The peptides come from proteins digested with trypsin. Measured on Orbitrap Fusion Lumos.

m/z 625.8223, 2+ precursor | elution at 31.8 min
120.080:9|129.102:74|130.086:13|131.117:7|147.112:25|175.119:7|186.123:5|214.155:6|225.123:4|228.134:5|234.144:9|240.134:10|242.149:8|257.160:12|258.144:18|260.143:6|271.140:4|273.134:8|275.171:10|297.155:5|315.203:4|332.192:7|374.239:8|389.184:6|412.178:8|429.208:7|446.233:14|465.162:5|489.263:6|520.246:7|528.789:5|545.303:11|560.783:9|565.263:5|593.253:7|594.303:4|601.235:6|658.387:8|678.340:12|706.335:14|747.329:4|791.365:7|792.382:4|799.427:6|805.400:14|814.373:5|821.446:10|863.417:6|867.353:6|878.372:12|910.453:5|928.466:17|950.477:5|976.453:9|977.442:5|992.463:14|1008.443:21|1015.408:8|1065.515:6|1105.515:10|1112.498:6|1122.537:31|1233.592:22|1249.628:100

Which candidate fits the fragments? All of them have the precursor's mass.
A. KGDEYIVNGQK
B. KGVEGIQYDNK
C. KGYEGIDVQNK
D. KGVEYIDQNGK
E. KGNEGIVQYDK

Result: A, KGDEYIVNGQK.

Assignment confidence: 99%
Peak identities: y1-H2O (129.102); y1-NH3 (130.086); y1 (147.112); b2 (186.123); y2-H2O (257.160); y2-NH3 (258.144); internal VNG (271.140); y2 (275.171); y3 (332.192); b4-H2O (412.178); y4-NH3 (429.208); y4 (446.233); internal GDEY (465.162); y5 (545.303); a5 (565.263); b5 (593.253); y6 (658.387); a6 (678.340); b6 (706.335); b7 (805.400); y7 (821.446); y8 (950.477); y9 (1065.515); y10-NH3 (1105.515); y10 (1122.537)